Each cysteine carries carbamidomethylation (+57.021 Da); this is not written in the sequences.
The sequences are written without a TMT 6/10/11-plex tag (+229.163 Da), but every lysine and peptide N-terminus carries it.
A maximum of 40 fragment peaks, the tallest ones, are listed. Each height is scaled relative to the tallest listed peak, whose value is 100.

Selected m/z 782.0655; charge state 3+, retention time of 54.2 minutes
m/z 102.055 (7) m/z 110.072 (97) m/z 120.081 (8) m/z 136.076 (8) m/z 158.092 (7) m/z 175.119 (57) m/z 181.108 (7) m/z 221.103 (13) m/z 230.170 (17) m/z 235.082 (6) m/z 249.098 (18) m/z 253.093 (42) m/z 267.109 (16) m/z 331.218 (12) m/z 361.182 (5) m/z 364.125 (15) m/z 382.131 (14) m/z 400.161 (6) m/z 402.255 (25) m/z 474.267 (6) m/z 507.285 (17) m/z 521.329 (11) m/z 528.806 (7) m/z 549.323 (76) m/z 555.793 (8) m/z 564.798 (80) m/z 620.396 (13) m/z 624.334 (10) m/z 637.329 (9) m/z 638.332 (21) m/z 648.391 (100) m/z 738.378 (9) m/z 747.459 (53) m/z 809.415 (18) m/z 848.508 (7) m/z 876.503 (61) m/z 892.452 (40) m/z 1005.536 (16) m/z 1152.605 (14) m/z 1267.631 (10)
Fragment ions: 175.119 is y1, 361.182 is y3, 474.267 is y4, 637.329 is y5, 738.378 is y6, 809.415 is y7, 331.218 is b1, 402.255 is b2, 549.323 is b3, 648.391 is b4, 747.459 is b5, 876.503 is b6, 507.285 is b7²⁺, 564.798 is b8²⁺, 638.332 is b9²⁺, 158.092 is y1-NH3, 892.452 is y8-CH4SO, 1005.536 is y9-CH4SO, 1152.605 is y10-CH4SO, 1267.631 is y11-CH4SO, 555.793 is b8-H2O²⁺, 521.329 is a3, 620.396 is a4, 848.508 is a6, 249.098 is int(EH-H2O), 253.093 is int(HD), 267.109 is int(EH), 400.161 is int(HDF), 102.055 is immonium E, 110.072 is immonium H, 120.081 is immonium F, 136.076 is immonium Y, 230.170 is intact tag
Hits:
#1 TAFVVEHDFIM(ox)ATYLADR (confidence 0.99)
PTMs: oxidation on M11; Elemental formula: C104[13C]4H163N24[15N]O31S; Calculated monoisotopic mass: 2343.1772 Da; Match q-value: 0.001; Protein: ATP-binding cassette sub-family E member 1 (Abce1, P61222); Location: 514-531; Measured neutral mass: 2343.175 Da

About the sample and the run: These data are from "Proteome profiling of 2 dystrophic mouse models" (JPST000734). Material from Mus musculus was analysed. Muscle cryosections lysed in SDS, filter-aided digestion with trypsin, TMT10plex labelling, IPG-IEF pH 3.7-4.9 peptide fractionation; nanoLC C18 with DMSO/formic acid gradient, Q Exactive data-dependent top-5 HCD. Sample details: strain: C57BL/6 background; material: tibialis anterior muscle; health: mixed: healthy and Duchenne muscular dystrophy models; multiplexed genotypes: wild type, mdx, mdx52 (3 mice each); fraction: IEF fraction 51. The digestion used trypsin. MS/MS on Q Exactive, fragmentation by HCD.